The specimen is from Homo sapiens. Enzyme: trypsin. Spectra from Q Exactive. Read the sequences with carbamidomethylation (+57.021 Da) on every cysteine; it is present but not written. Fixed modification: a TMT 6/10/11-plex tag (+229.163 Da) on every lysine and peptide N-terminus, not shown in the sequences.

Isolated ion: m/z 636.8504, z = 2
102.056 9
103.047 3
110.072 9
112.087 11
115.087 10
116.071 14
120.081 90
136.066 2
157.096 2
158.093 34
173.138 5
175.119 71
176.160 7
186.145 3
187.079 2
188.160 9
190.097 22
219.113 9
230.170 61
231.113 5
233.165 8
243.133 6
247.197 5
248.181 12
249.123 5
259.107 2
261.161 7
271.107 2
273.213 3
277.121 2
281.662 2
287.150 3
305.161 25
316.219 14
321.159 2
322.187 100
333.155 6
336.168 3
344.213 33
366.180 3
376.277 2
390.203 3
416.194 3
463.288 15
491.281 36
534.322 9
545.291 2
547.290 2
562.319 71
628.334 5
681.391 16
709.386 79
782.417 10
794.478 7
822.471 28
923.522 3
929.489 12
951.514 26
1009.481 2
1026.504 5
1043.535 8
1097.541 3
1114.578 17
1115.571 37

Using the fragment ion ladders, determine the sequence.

The precursor's neutral mass is 1271.686 Da, given m/z 636.8504 and charge 2+.

Beginning at water plus a proton (19.018), read the y ions from the C-terminus:
y1 175.119: +156.101 = R
y2 322.187: +147.068 = F
y? 782.417: +460.230 = a gap, not read here
y? 929.489: +147.072 = F
Remaining mass between the last y ion and MH+: 343.20 = N with the terminal +229.16

b series | from N-terminus | start H+ (1.007):
b1 344.213: +343.206 = N with the terminal +229.16
b2 491.281: +147.068 = F
b3 562.319: +71.038 = A
b4 709.386: +147.067 = F
b5 822.471: +113.085 = L/I
b6 951.514: +129.043 = E
Last b -> MH+ - H2O (whole peptide): 303.17 = a gap consistent with F + R

Peptide matched to the spectrum: NFAFLEFR, computed mass 1271.687 Da. The ladders do not distinguish L from I.

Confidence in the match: 99%
Assignments: y(2) (322.187); Imm-F (120.081); b(4) (709.386); y(1) (175.119); b(3) (562.319); tag ion (230.170); b(2) (491.281); y(1)-NH3 (158.093); b(1) (344.213); b(5) (822.471); b(6) (951.514); y(2)-NH3 (305.161); a(4) (681.391); a(2) (463.288); a(1) (316.219); y(7) (929.489); Imm-R-NH3 (112.087); y(6) (782.417); a(3) (534.322); internal-FA (219.113); Imm-E (102.056); internal-FL-CO (233.165); a(5) (794.478); internal-FL (261.161); internal-LE (243.133); internal-EF-CO (249.123); parent-NH3++ (628.334); internal-FLE (390.203); internal-FAF (366.180); a(6) (923.522); internal-EF (277.121); b(3)-NH3 (545.291); y(4)-NH3 (547.290); internal-EF-H2O (259.107)